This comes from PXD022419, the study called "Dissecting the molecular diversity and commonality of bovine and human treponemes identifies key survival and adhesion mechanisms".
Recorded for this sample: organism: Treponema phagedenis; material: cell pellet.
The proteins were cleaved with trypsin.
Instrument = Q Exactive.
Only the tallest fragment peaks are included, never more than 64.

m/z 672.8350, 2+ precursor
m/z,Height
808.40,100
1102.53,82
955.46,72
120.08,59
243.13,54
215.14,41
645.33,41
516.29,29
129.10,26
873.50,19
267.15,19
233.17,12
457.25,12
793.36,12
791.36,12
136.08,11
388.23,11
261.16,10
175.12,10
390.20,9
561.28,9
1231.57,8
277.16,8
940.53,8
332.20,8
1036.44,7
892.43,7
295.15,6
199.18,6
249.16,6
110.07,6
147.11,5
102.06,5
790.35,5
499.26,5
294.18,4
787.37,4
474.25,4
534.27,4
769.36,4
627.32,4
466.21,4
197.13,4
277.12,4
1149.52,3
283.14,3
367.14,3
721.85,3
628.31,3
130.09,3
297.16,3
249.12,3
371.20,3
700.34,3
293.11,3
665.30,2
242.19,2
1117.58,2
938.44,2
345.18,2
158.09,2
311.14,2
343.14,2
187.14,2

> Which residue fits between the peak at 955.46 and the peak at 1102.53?
The gap comes to 147.07. The residue that fits is phenylalanine (F), residue mass 147.07.

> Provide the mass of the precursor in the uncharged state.
M = (m/z − 1.00728) × 2 = 1343.655 Da.

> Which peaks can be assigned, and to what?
{"y1": 175.12, "y4": 388.23, "y5": 516.29, "y6": 645.33, "y7": 808.40, "y8": 955.46, "y9": 1102.53, "y10": 1231.57, "b2": 243.13, "b3": 390.20, "b5": 700.34, "y1-NH3": 158.09, "y4-NH3": 371.20, "y5-NH3": 499.26, "y6-H2O": 627.32, "y6-NH3": 628.31, "y8-NH3": 938.44, "a2": 215.14, "int(EF-CO)": 249.12, "int(FF-CO)": 267.15, "int(EF)": 277.12, "int(FY-CO)": 283.14, "int(YE)": 293.11, "int(FF)": 295.15, "int(FY)": 311.14, "immonium E": 102.06, "immonium F": 120.08, "immonium Y": 136.08}

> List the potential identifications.
1. LEFFYEQGGVR - very high

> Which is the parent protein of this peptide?
UDP-N-acetylmuramoylalanine--D-glutamate ligase (murD, A0AAE6IUK7, Treponema phagedenis), residues 342 to 352.

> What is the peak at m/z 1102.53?
m/z: 1102.53 | Ion: y9 | Description: the last 9 residues (FFYEQGGVR), charge 1+

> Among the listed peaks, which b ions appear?
b2, b3 and b5.